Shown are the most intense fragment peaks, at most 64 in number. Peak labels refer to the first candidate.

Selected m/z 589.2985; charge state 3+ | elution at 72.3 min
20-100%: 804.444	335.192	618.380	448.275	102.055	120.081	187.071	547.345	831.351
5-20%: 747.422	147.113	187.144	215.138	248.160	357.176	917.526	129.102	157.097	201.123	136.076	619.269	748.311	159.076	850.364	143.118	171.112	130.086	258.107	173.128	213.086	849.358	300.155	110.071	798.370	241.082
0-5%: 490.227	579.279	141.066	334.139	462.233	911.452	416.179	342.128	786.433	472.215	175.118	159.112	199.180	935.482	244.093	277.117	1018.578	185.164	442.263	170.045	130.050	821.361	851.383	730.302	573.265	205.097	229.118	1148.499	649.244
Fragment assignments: [(147.113, "y1 +K"), (248.160, "y2 +T"), (335.192, "y3 +S"), (448.275, "y4 +I"), (547.345, "y5 +V"), (618.380, "y6 +A"), (747.422, "y7 +E"), (804.444, "y8 +G"), (917.526, "y9 +L"), (1018.578, "y10 +T"), (157.097, "b2 +VG"), (490.227, "b5 +EGF"), (619.269, "b6 +E"), (748.311, "b7 +E"), (849.358, "b8 +T"), (1148.499, "b11 +LGE"), (130.086, "y1-NH3"), (786.433, "y8-H2O"), (472.215, "b5-H2O"), (730.302, "b7-H2O"), (831.351, "b8-H2O"), (129.102, "a2"), (462.233, "a5"), (821.361, "a8"), (143.118, "int(LG-CO)"), (159.076, "int(GE-CO)"), (171.112, "int(LG)"), (173.128, "int(IS-CO)"), (187.071, "int(GE)"), (187.144, "int(TL-CO)"), (201.123, "int(IS)"), (205.097, "int(GF)"), (215.138, "int(TL)"), (244.093, "int(GEG)"), (258.107, "int(GEA)"), (277.117, "int(FE)"), (300.155, "int(LGE)"), (334.139, "int(EGF)"), (357.176, "int(GEAV)"), (102.055, "imm E"), (120.081, "imm F")]
Proposed peptides: {"VGEGFEETLGEAVISTK": "possible, 50%", "VGEGFEETLGEAVLSTK": "possible, 50%"}
Mass alone cannot separate the I and L versions.

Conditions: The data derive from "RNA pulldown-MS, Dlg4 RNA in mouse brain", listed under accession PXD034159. The sample was sourced from Mus musculus. The sample: material: brain lysate; extract: RNA pulldown eluate (biotin elution). The protease used was trypsin. What were the spectra measured on? Q Exactive HF.